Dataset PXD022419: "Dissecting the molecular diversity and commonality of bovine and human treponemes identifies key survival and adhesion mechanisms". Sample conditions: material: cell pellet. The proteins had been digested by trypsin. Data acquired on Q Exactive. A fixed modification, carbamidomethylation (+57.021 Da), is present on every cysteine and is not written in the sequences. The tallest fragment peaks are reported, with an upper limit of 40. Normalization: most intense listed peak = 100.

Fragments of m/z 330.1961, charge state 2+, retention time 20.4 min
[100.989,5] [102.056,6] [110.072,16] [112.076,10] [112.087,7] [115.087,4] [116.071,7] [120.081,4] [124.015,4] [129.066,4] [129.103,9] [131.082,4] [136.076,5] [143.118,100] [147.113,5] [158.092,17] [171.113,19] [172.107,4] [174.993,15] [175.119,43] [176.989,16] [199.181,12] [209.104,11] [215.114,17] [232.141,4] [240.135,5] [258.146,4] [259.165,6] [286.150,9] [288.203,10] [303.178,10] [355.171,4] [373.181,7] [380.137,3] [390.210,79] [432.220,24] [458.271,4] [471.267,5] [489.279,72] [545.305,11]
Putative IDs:
- GIVSAGR (confidence 99%)
Modifications: none
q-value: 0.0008
Observed mass: 658.378 Da
Peak assignments:
m/z 112.09: R-17 immonium
m/z 129.07: internal-AG
m/z 143.12: a2
m/z 158.09: y1-17
m/z 171.11: b2
m/z 175.12: y1
m/z 215.11: y2-17
m/z 232.14: y2
m/z 240.14: internal-VSA-18
m/z 258.15: internal-VSA
m/z 286.15: y3-17
m/z 303.18: y3
m/z 373.18: y4-17
m/z 390.21: y4
m/z 471.27: y5-18
m/z 489.28: y5